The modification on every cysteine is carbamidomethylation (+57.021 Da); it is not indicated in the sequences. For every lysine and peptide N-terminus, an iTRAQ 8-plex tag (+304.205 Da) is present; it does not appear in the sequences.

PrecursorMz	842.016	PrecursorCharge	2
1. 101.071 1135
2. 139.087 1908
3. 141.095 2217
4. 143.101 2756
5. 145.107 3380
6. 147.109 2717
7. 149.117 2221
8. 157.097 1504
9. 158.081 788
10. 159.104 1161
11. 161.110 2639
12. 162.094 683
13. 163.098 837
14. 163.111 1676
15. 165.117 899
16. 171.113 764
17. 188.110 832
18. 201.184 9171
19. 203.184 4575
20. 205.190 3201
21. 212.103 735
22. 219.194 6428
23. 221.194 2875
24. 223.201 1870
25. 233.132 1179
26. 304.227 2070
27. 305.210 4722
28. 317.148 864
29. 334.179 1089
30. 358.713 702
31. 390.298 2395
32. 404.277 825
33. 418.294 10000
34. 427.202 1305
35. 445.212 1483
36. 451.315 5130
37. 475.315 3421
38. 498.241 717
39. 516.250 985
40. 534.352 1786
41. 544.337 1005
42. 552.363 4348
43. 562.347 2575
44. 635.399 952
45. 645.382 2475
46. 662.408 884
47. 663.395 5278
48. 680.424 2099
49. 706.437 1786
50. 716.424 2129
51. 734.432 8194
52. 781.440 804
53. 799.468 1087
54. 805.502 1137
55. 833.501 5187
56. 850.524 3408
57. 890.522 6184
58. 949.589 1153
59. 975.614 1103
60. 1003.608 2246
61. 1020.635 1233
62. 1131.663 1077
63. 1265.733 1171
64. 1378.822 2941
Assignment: LGSTAVGLQTK, probability 99%
PTMs: only the fixed ones
Elemental formula: C60[13C]14H131N19[15N]2O22
Monoisotopic mass: 1682.0188 Da
Backbone bonds with an ion: 10 of 10
From protein: Uncharacterized protein (PTTT1_LOCUS7351, A0A8J9S3F7)
Location: 10-20
Precursor neutral mass: 1682.017 Da
Order taken from the database: none
Matched peaks:
Q immonium 101.071
internal-VG 157.097
internal-AV 171.113
tag ion 305.210
a1 390.298
b1 418.294
y1 451.315
b2 475.315
a3 534.352
b3-18 544.337
y2 552.363
b3 562.347
a4 635.399
b4-18 645.382
y3-18 662.408
b4 663.395
y3 680.424
a5 706.437
b5-18 716.424
b5 734.432
a6 805.502
b6 833.501
y5 850.524
b7 890.522
y6 949.589
a8 975.614
b8 1003.608
y7 1020.635
b9 1131.663
y10 1265.733

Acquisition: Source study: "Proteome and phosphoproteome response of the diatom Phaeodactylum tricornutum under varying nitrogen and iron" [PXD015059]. Sample origin: Phaeodactylum tricornutum. Experimental condition: material: cells. The protease used was trypsin. Measured on LTQ Orbitrap Velos.